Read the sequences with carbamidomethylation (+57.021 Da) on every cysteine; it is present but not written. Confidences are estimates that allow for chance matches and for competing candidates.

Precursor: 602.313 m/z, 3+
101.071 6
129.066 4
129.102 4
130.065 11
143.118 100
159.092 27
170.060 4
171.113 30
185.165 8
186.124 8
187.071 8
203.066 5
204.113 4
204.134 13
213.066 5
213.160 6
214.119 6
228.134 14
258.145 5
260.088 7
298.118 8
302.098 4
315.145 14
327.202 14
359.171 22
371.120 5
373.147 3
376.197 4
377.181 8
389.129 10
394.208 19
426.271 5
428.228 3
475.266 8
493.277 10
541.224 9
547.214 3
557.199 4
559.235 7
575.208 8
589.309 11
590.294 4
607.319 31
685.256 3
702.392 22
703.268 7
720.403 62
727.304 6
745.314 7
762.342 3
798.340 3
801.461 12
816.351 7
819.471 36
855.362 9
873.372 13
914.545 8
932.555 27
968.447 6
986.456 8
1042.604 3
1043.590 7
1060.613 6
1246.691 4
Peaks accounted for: {"y2": 204.134, "y3": 394.208, "y4": 493.277, "y5": 607.319, "y6": 720.403, "y7": 819.471, "y8": 932.555, "y9": 1060.613, "y10": 1246.691, "b2": 171.113, "b3": 258.145, "b6": 559.235, "b7": 745.314, "b8": 873.372, "b9": 986.456, "y1-H2O": 129.102, "y2-H2O": 186.124, "y3-H2O": 376.197, "y3-NH3": 377.181, "y4-H2O": 475.266, "y5-NH3": 590.294, "y9-NH3": 1043.590, "b6-H2O": 541.224, "b7-H2O": 727.304, "b8-H2O": 855.362, "b9-H2O": 968.447, "a2": 143.118, "internal LV-CO": 185.165, "internal GE": 187.071, "internal SD": 203.066, "internal LV": 213.160, "internal NV": 214.119, "internal LN": 228.134, "internal SDG": 260.088, "internal DGE": 302.098, "internal WQ": 315.145, "internal VLN": 327.202, "internal GEW": 373.147, "internal SDGE": 389.129, "internal VLNV": 426.271, "internal WQL": 428.228, "Imm-Q": 101.071, "Imm-W": 159.092}
Potential peptides:
* GLSDGEWQLVLNVW[Trp->Kynurenin]GK (prob. 0.90)
Modified residues: oxidation to kynurenine on W14; Elemental formula: C82H125N21O25; Share of listed intensity explained: 79%; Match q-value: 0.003; Source protein: Myoglobin (MB, P02144); Residues: 2-17; Measured neutral mass: 1803.917 Da; Residues the ladder does not order: G1-L2, D4-E6, G15-K16

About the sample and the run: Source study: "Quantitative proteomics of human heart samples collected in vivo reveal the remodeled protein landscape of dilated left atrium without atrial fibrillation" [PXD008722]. This sample is of Homo sapiens origin. Experimental condition: material: right atrium biopsy; clinical group: mitral valve regurgitation; fraction: 5. Enzyme: trypsin. Acquired on Q Exactive with HCD.